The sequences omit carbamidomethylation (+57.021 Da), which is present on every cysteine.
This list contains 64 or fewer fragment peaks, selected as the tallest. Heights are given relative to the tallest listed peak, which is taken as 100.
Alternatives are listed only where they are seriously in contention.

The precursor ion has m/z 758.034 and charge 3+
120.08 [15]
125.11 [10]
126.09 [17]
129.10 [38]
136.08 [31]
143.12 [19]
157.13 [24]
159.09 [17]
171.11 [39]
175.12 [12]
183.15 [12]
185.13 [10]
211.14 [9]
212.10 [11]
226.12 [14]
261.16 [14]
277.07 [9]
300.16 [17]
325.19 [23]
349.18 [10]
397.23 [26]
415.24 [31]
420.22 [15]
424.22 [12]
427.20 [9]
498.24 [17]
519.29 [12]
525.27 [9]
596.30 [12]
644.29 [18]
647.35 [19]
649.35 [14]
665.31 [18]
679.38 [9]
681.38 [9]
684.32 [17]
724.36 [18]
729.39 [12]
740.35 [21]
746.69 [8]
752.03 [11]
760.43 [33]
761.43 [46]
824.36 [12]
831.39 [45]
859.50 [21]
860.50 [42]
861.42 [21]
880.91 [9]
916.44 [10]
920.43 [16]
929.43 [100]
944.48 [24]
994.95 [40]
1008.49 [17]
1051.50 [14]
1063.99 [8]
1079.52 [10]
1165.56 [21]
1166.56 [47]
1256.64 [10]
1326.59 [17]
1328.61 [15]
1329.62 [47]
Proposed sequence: (+42.01)-KLMPLSSFCSAFHQATYNK, moderate; or K(+42.01)LMPLSSFCSAFHQATYNK, very low
The peaks do not settle the modification site.
Measured neutral mass: 2271.080 Da
Identified fragments, assuming the first: 120.08 immonium F | 129.10 y1-18 | 136.08 immonium Y | 143.12 a1 | 171.11 b1 | 183.15 internal PL-28 | 211.14 internal PL | 261.16 y2 | 397.23 b3-18 | 415.24 b3 | 424.22 y3 | 525.27 y4 | 596.30 y5 | 724.36 y6 | 752.03 prec-18(3+) | 824.36 y14(2+) | 861.42 y7 | 880.91 y15(2+) | 920.43 y16-18(2+) | 929.43 y16(2+) | 994.95 y17(2+) | 1008.49 y8 | 1051.50 y18(2+) | 1079.52 y9 | 1166.56 y10 | 1326.59 y11

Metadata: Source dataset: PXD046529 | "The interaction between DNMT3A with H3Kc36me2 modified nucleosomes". The sample derives from Homo sapiens. Experimental condition: material: recombinant DNMT3A1 (1-427) in complex with H3Kc36me2 nucleosomes; treatment: EDC/sulfo-NHS cross-linking; extract: gel bands above DNMT3A1 1-427, tryptic digest. Digested with trypsin. Instrument = Orbitrap Fusion Lumos.